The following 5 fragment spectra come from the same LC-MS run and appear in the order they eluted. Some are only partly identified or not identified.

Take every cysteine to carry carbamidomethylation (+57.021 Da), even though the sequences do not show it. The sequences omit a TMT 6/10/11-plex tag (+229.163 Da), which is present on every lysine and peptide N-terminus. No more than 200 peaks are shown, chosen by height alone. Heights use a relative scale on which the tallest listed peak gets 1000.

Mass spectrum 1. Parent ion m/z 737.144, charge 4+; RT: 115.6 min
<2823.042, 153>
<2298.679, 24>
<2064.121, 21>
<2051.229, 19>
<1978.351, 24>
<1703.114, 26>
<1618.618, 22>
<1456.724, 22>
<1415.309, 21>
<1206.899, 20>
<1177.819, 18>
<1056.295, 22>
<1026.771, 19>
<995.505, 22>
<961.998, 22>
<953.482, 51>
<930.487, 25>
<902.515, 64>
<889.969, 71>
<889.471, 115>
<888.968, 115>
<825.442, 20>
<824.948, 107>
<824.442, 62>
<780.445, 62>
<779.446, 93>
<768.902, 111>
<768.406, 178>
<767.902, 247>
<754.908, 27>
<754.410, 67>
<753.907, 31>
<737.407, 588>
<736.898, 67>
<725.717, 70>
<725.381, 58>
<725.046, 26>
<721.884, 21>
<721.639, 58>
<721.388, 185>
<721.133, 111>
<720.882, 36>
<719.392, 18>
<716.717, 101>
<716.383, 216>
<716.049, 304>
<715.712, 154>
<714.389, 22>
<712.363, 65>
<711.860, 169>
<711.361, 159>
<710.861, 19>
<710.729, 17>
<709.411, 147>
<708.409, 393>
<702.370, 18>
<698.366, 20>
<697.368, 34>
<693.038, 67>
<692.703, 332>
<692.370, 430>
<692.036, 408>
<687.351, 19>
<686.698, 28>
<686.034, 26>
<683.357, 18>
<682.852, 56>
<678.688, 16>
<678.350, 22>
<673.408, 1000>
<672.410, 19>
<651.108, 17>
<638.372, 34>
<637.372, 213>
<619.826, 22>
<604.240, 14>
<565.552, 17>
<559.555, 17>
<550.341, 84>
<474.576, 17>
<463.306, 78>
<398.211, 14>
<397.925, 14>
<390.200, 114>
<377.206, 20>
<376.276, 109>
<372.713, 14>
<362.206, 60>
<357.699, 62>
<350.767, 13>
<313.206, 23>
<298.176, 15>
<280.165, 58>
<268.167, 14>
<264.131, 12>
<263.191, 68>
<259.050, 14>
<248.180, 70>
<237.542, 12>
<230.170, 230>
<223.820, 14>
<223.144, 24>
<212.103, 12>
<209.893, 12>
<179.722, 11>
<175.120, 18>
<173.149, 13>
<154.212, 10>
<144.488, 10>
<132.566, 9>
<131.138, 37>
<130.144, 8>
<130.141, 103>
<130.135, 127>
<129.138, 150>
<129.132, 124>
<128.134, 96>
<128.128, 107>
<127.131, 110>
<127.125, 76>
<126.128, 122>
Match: CPARPPPSGSQGLLEEM[Oxidation]LAASSSK selected as M+1
Chance of being right: 90%
Fragment matches: 708.409 (y5), 767.902 (b13²⁺), 230.170 (cleaved tag), 637.372 (y4), 721.388 (parent-CH4SO⁴⁺+2i), 768.406 (b13²⁺+i), 711.860 (b12²⁺+i), 711.361 (b12²⁺), 129.138 (reporter ion), 709.411 (y5+i), 130.135 (reporter ion), 129.132 (reporter ion), 126.128 (reporter ion), 888.968 (b15²⁺), 889.471 (b15²⁺+i), 390.200 (b1), 768.902 (b13²⁺+2i), 721.133 (parent-CH4SO⁴⁺+i), 127.131 (reporter ion), 376.276 (y1), 824.948 (b14²⁺+i), 128.128 (reporter ion), 130.141 (reporter ion), 128.134 (reporter ion), 779.446 (y6), 550.341 (y3), 463.306 (y2), 127.125 (reporter ion), 889.969 (b15²⁺+2i), 754.410 (y12-NH3²⁺+i), 712.363 (b12²⁺+2i), 357.699 (b4²⁺), 824.442 (b14²⁺), 780.445 (y6+i), 362.206 (a1), 721.639 (parent-CH4SO⁴⁺+3i), 682.852 (b11²⁺), 953.482 (b16²⁺), 131.138 (reporter ion), 720.882 (parent-CH4SO⁴⁺), 697.368 (b4-NH3), 638.372 (y4+i), 753.907 (y12-NH3²⁺), 754.908 (y12-NH3²⁺+2i), 714.389 (b4), 698.366 (b4-NH3+i), 683.357 (b11²⁺+i), 130.144 (reporter ion)

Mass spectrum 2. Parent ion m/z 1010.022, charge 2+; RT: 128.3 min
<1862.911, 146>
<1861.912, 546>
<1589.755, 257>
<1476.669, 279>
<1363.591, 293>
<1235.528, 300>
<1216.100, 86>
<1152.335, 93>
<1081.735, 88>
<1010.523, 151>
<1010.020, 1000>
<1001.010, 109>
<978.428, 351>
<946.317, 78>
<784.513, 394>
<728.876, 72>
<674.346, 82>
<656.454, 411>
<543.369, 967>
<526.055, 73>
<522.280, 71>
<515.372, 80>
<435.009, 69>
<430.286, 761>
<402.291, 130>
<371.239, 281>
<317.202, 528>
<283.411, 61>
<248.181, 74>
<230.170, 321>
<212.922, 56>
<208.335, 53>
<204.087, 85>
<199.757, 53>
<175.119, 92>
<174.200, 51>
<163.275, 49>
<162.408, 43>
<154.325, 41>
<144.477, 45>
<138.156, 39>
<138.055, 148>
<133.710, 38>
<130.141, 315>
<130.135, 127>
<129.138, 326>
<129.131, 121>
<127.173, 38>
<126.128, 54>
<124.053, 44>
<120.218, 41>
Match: SLIIQQQ[Deamidated]GCSSSEPVR
Chance of being right: 80%
Could also be: SLIIQQ[Deamidated]QGCSSSEPVR [15%]
Too few site-determining ions to place the modification firmly.
Fragment matches (best match): 1010.020 (parent²⁺), 543.369 (b3), 430.286 (b2), 317.202 (b1), 656.454 (b4), 784.513 (b5), 978.428 (y9), 129.138 (reporter ion), 230.170 (cleaved tag), 130.141 (reporter ion), 1235.528 (y11), 1363.591 (y12), 371.239 (y3), 1476.669 (y13), 1589.755 (y14), 1010.523 (parent²⁺+i), 402.291 (a2), 130.135 (reporter ion), 129.131 (reporter ion), 1001.010 (parent-H2O²⁺), 175.119 (y1), 674.346 (y6), 515.372 (a3), 126.128 (reporter ion)

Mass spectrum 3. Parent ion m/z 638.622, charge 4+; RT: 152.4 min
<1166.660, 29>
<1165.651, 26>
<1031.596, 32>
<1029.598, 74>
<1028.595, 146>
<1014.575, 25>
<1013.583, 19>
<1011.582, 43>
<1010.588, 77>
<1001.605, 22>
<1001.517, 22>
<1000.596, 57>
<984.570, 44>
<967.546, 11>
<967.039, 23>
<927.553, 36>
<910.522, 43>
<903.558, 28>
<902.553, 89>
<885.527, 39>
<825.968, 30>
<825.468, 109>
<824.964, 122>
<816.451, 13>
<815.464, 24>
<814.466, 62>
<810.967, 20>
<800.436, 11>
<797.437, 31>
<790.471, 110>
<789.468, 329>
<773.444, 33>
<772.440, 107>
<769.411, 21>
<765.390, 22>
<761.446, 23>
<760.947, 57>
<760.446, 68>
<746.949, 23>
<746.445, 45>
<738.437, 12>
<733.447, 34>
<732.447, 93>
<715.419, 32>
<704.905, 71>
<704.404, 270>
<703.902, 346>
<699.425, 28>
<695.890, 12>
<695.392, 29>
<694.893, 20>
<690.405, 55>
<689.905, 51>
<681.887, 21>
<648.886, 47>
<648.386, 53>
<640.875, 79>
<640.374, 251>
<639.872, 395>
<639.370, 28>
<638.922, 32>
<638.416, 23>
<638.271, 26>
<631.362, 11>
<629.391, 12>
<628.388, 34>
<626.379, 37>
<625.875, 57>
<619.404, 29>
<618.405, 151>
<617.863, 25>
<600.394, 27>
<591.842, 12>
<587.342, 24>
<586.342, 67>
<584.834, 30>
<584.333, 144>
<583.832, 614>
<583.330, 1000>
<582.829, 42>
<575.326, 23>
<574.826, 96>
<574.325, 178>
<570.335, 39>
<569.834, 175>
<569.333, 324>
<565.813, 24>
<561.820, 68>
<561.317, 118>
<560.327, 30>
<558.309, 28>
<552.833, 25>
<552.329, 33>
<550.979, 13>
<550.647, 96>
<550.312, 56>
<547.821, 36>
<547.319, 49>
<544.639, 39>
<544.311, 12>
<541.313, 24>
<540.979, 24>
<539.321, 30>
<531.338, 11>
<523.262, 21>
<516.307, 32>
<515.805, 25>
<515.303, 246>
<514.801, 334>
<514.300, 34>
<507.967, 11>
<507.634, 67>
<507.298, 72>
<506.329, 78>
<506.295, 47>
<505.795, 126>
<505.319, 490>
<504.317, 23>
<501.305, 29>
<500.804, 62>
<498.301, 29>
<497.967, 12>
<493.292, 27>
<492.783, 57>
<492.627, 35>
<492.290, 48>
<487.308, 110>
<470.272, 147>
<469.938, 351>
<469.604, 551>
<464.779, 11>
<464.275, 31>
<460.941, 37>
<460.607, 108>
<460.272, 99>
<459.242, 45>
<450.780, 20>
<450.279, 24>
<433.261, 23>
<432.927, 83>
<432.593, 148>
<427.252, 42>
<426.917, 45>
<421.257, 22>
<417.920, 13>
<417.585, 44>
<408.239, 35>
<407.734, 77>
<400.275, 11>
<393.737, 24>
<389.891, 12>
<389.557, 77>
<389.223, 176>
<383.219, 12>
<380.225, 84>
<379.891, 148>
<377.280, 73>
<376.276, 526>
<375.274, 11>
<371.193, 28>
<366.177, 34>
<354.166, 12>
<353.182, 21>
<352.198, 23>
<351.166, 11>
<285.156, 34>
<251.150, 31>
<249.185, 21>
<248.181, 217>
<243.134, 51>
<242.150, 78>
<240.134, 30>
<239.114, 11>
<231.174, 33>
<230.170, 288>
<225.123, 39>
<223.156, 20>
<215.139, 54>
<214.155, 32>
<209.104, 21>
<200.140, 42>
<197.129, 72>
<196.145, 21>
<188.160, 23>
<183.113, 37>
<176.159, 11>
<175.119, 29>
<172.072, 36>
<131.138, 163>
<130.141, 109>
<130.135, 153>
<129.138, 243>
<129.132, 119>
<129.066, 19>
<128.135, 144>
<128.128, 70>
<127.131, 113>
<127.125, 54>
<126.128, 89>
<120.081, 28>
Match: LREGEITHLQLEIGNLEK selected as M+1
Chance of being right: 99%
Fragment matches: 583.330 (b8²⁺), 583.832 (b8²⁺+i), 469.604 (b10³⁺), 376.276 (y1), 505.319 (y2), 469.938 (b10³⁺+i), 703.902 (b10²⁺), 514.801 (b7²⁺), 789.468 (y5), 230.170 (cleaved tag), 704.404 (b10²⁺+i), 515.303 (b7²⁺+i), 129.138 (reporter ion), 574.325 (b8-H2O²⁺), 389.223 (b8³⁺), 131.138 (reporter ion), 130.135 (reporter ion), 618.405 (y3), 470.272 (b10³⁺+2i), 1028.595 (b7), 128.135 (reporter ion), 584.333 (b8²⁺+2i), 505.795 (b7-H2O²⁺), 824.964 (b12²⁺), 129.132 (reporter ion), 127.131 (reporter ion), 790.471 (y5+i), 487.308 (y2-H2O), 130.141 (reporter ion), 825.468 (b12²⁺+i), 772.440 (y5-NH3), 574.826 (b8-H2O²⁺+i), 550.647 (b12³⁺+i), 732.447 (y4), 902.553 (y6), 126.128 (reporter ion), 242.150 (int(LQ)), 1010.588 (b7-H2O), 389.557 (b8³⁺+i), 407.734 (b5²⁺), 1029.598 (b7+i), 377.280 (y1+i), 507.298 (b11³⁺), 197.129 (int(IT-H2O)), 704.905 (b10²⁺+2i), 128.128 (reporter ion), 760.446 (b11²⁺), 507.634 (b11³⁺+i), 814.466 (b5), 760.947 (b11²⁺+i), 1000.596 (a7), 550.312 (b12³⁺), 127.125 (reporter ion), 215.139 (int(IT)), 243.134 (int(EI)), 492.290 (int(HLQL)), 506.295 (b7-H2O²⁺+i), 426.917 (b9³⁺), 910.522 (b6-NH3), 427.252 (b9³⁺+i), 225.123 (int(EI-H2O)), 885.527 (y6-NH3), 927.553 (b6), 172.072 (int(GN)), 408.239 (b5²⁺+i), 285.156 (int(IGN)), 733.447 (y4+i), 231.174 (cleaved tag+i), 773.444 (y5-NH3+i), 516.307 (b7²⁺+3i), 214.155 (int(LQ-CO)), 1031.596 (y7), 715.419 (y4-NH3), 464.275 (b6²⁺), 251.150 (int(HL)), 797.437 (b5-NH3), 825.968 (b12²⁺+2i), 584.834 (b8²⁺+3i), 1166.660 (b8+i), 695.392 (b10-NH3²⁺), 619.404 (y3+i), 371.193 (int(QLE)), 903.558 (y6+i), 493.292 (int(HLQL)+i), 600.394 (y3-H2O), 1165.651 (b8), 515.805 (b7²⁺+2i), 1014.575 (y7-NH3), 815.464 (b5+i), 761.446 (b11²⁺+2i), 575.326 (b8-H2O²⁺+2i), 967.039 (b15²⁺), 352.198 (int(ITH)), 1001.605 (a7+i), 353.182 (int(QLE-H2O)), 223.156 (int(HL-CO)), 694.893 (b10-H2O²⁺), 1013.583 (y7-H2O), 550.979 (b12³⁺+2i), 816.451 (b12-NH3²⁺), 389.891 (b8³⁺+2i), 695.890 (b10-NH3²⁺+i), 239.114 (int(TH)), 631.362 (b9-NH3²⁺), 464.779 (b6²⁺+i), 967.546 (b15²⁺+i), 507.967 (b11³⁺+2i)

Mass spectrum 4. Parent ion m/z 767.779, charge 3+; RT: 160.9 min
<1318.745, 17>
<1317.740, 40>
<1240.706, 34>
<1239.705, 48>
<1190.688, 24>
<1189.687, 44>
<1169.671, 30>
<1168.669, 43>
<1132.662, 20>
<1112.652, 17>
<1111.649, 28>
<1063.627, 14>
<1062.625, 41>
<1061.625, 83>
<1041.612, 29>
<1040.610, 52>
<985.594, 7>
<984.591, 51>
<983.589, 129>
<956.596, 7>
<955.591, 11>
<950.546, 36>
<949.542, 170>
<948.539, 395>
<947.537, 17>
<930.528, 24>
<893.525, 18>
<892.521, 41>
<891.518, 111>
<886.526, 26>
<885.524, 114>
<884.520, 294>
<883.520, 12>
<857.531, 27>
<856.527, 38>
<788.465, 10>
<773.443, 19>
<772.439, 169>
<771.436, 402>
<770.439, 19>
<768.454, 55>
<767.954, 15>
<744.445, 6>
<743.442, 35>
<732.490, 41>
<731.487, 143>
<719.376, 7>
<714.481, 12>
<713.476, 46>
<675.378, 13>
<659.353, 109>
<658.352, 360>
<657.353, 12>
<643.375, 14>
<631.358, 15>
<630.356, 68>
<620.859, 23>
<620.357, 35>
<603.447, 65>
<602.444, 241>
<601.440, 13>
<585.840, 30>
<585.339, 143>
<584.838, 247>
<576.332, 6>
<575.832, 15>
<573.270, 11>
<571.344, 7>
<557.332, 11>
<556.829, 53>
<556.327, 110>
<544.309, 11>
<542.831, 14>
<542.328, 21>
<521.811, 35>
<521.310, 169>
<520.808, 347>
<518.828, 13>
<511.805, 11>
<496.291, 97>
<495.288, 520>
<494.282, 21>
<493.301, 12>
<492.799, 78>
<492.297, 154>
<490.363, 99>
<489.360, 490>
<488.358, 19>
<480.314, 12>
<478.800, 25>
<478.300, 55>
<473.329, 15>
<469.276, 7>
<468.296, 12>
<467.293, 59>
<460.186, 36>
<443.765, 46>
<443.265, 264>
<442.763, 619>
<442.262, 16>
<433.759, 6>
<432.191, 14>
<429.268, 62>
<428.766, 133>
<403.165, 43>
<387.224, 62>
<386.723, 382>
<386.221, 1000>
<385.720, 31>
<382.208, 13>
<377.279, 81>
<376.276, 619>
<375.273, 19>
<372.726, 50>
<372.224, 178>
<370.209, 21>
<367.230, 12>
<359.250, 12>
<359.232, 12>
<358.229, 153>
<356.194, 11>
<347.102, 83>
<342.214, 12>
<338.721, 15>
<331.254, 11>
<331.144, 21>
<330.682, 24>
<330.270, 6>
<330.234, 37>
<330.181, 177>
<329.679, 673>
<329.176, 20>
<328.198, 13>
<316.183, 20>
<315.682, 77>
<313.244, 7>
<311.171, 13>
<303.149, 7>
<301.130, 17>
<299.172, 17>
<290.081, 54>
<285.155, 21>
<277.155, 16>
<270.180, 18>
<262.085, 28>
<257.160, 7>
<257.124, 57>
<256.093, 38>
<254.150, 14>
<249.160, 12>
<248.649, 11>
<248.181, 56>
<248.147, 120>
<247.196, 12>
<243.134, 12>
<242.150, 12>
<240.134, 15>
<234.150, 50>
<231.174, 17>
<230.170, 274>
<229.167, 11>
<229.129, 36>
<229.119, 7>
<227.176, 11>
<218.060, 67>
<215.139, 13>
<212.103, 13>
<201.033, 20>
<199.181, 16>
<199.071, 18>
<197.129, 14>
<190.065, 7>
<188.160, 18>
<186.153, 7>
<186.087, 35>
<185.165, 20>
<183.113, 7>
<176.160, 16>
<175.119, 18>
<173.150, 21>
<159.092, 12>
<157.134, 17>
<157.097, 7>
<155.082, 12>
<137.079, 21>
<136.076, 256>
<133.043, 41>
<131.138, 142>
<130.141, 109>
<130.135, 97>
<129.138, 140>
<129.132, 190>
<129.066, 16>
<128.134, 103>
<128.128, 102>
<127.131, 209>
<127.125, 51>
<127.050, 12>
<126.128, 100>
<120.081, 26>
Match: QHYLLVGAGAIGCELLK selected as M+1
Chance of being right: 99%
Fragment matches: 386.221 (b4²⁺), 329.679 (b3²⁺), 376.276 (y1), 442.763 (b5²⁺), 495.288 (b2), 489.360 (y2), 771.436 (b4), 948.539 (y6), 386.723 (b4²⁺+i), 658.352 (b3), 520.808 (b7²⁺), 884.520 (b5), 230.170 (cleaved tag), 443.265 (b5²⁺+i), 136.076 (immonium Y), 584.838 (b9²⁺), 602.444 (y3), 127.131 (reporter ion), 129.132 (reporter ion), 330.181 (b3²⁺+i), 949.542 (y6+i), 772.439 (b4+i), 521.310 (b7²⁺+i), 492.297 (b6²⁺), 358.229 (b1), 585.339 (b9²⁺+i), 731.487 (y4), 131.138 (reporter ion), 129.138 (reporter ion), 983.589 (b6), 248.147 (b2²⁺), 885.524 (b5+i), 891.518 (y5), 556.327 (b8²⁺), 130.141 (reporter ion), 659.353 (b3+i), 128.134 (reporter ion), 128.128 (reporter ion), 126.128 (reporter ion), 490.363 (y2+i), 130.135 (reporter ion), 496.291 (b2+i), 347.102 (int(GCE)), 1061.625 (y7), 377.279 (y1+i), 492.799 (b6²⁺+i), 630.356 (a3), 218.060 (int(GC)), 603.447 (y3+i), 387.224 (b4²⁺+2i), 467.293 (a2), 257.124 (int(GAGA)), 290.081 (int(CE)), 556.829 (b8²⁺+i), 1040.610 (b7), 984.591 (b6+i), 127.125 (reporter ion), 1239.705 (b10), 713.476 (y4-H2O), 443.765 (b5²⁺+2i), 1189.687 (y9), 1168.669 (b9), 403.165 (int(CEL)), 732.490 (y4+i), 1062.625 (y7+i), 892.521 (y5+i), 133.043 (immonium C(cam)), 1317.740 (y11), 856.527 (a5), 330.234 (a1), 950.546 (y6+2i), 460.186 (int(IGCE)), 743.442 (a4), 521.811 (b7²⁺+2i), 620.357 (b10²⁺), 186.087 (int(GAG)), 1240.706 (b10+i), 585.840 (b9²⁺+2i), 1169.671 (b9+i), 1041.612 (b7+i), 1111.649 (b8), 262.085 (int(CE-CO)), 857.531 (a5+i), 886.526 (b5+2i), 1190.688 (y9+i), 330.682 (b3²⁺+2i), 930.528 (y6-H2O), 620.859 (b10²⁺+i), 285.155 (int(VGAG)), 331.144 (int(IGC)), 137.079 (immonium Y+i), 1132.662 (y8), 773.443 (b4+2i), 270.180 (int(LVG)), 893.525 (y5+2i), 231.174 (cleaved tag+i), 299.172 (int(GAIG)), 301.130 (int(HY)), 1318.745 (y11+i), 1112.652 (b8+i), 199.181 (int(LL-CO)), 129.066 (int(GA)), 277.155 (int(YL)), 575.832 (b9-H2O²⁺), 631.358 (a3+i), 1063.627 (y7+2i), 215.139 (int(EL-CO)), 468.296 (a2+i), 714.481 (y4-H2O+i), 359.250 (y1-NH3), 359.232 (b1+i), 493.301 (b6²⁺+2i), 249.160 (int(YL-CO)), 242.150 (int(GAI)), 243.134 (int(EL)), 511.805 (b7-H2O²⁺), 248.649 (b2²⁺+i), 557.332 (b8²⁺+2i), 955.591 (a6), 227.176 (int(LL)), 157.097 (int(VG)), 985.594 (b6+2i), 956.596 (a6+i), 190.065 (int(GC-CO)), 576.332 (b9-H2O²⁺+i), 433.759 (b5-H2O²⁺), 744.445 (a4+i)

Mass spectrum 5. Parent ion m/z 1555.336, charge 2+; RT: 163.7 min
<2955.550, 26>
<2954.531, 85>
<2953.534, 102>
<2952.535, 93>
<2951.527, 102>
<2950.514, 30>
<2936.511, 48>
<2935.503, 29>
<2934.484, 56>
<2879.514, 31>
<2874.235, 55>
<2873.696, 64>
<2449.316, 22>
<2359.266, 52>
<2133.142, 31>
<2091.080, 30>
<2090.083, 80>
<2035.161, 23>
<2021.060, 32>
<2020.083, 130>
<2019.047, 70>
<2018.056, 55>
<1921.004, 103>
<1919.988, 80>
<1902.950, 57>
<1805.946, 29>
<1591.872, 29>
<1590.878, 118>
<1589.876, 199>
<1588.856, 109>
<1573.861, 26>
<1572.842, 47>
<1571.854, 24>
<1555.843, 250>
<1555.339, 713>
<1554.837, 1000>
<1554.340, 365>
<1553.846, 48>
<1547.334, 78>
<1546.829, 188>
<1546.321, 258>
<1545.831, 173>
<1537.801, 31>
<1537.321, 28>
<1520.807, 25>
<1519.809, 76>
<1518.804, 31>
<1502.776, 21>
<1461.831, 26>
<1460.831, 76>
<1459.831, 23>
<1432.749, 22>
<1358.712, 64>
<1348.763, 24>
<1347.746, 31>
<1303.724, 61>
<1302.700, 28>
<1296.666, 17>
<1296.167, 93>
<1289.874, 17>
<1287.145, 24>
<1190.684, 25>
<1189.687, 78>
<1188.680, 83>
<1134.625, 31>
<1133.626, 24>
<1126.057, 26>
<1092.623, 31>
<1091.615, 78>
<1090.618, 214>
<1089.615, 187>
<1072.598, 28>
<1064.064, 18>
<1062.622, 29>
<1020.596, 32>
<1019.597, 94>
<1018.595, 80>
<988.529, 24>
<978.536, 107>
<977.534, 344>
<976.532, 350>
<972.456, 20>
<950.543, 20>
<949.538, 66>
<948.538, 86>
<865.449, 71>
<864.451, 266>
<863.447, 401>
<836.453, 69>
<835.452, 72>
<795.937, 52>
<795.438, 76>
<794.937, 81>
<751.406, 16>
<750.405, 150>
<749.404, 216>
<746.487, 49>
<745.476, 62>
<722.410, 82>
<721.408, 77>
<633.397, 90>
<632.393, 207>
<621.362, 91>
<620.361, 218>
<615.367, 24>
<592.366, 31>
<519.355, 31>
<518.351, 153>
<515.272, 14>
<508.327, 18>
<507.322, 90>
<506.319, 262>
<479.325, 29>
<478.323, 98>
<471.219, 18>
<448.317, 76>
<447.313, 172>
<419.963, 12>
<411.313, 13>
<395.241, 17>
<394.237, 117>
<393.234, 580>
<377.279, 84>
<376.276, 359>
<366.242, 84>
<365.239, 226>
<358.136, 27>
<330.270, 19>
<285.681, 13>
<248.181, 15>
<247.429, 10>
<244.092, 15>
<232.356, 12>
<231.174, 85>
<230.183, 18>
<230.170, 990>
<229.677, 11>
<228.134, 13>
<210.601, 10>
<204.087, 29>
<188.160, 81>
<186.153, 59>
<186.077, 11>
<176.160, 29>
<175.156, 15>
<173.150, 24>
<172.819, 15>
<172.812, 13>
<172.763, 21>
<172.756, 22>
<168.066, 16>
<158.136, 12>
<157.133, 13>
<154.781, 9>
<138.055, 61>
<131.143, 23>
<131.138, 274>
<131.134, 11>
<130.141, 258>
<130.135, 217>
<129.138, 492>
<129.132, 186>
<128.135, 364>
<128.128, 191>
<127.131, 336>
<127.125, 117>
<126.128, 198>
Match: YINENLIVN[Deamidated]TDELGRDCLINAAK selected as M+2
Chance of being right: 85%
Could also be: YINENLIVNTDELGRDCLINAAK selected as M+3 [5%]
The 1 Da shift has two readings: isotope or deamidation.
Fragment matches (best match): 230.170 (cleaved tag), 393.234 (b1), 129.138 (reporter ion), 863.447 (b5), 128.135 (reporter ion), 376.276 (y1), 976.532 (b6), 977.534 (b6+i), 127.131 (reporter ion), 131.138 (reporter ion), 864.451 (b5+i), 506.319 (b2), 130.141 (reporter ion), 1546.321 (parent-NH3²⁺+i), 365.239 (a1), 620.361 (b3), 130.135 (reporter ion), 749.404 (b4), 1090.618 (b7+i), 632.393 (y4), 126.128 (reporter ion), 128.128 (reporter ion), 1546.829 (parent-NH3²⁺+2i), 1089.615 (b7), 129.132 (reporter ion), 1545.831 (parent-NH3²⁺), 447.313 (y2), 518.351 (y3), 750.405 (b4+i), 127.125 (reporter ion), 394.237 (b1+i), 1588.856 (y12), 978.536 (b6+2i), 1921.004 (y15+i), 478.323 (a2), 1019.597 (y7+i), 621.362 (b3+i), 633.397 (y4+i), 507.322 (b2+i), 948.538 (a6), 231.174 (cleaved tag+i), 366.242 (a1+i), 377.279 (y1+i), 1188.680 (b8), 794.937 (y12²⁺), 1018.595 (y7), 1919.988 (y15), 2090.083 (b16), 1189.687 (b8+i), 1547.334 (parent-NH3²⁺+3i), 1091.615 (b7+2i), 721.408 (y11-H2O²⁺), 795.438 (y12²⁺+i), 448.317 (y2+i), 1460.831 (y11+i), 835.452 (a5), 865.449 (b5+2i), 836.453 (a5+i), 949.538 (a6+i), 745.476 (y5), 1303.724 (b9), 1902.950 (y15-NH3), 795.937 (y12²⁺+2i), 2359.266 (y19), 1020.596 (y7+2i), 1092.623 (b7+3i), 519.355 (y3+i), 592.366 (a3), 1134.625 (y8+i), 2091.080 (b16+i), 479.325 (a2+i), 1072.598 (b7-NH3), 358.136 (int(NEN)), 1461.831 (y11+2i), 1190.684 (b8+2i), 1571.854 (y12-NH3), 1133.626 (y8), 615.367 (y4-NH3), 1287.145 (b20-NH3²⁺), 131.143 (reporter ion), 1459.831 (y11), 1502.776 (b11-NH3), 950.543 (a6+2i), 471.219 (int(INEN)), 508.327 (b2+2i), 395.241 (b1+2i), 751.406 (b4+2i), 244.092 (int(NE)), 228.134 (int(IN)), 131.134 (reporter ion)

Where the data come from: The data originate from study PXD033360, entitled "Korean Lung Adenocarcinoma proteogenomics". The sample material stems from Homo sapiens. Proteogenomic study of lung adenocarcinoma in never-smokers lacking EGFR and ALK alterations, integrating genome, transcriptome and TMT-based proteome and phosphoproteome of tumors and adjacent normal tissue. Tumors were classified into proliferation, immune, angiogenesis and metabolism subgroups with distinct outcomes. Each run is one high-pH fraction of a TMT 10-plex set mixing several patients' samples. Sample conditions: material: lung tissue; clinical group: never-smoker lung adenocarcinoma without EGFR or ALK alteration; extract: tryptic peptides, high-pH reversed-phase fraction, global proteome; fraction: 17. Cleaved with trypsin. Acquired on Q Exactive with HCD.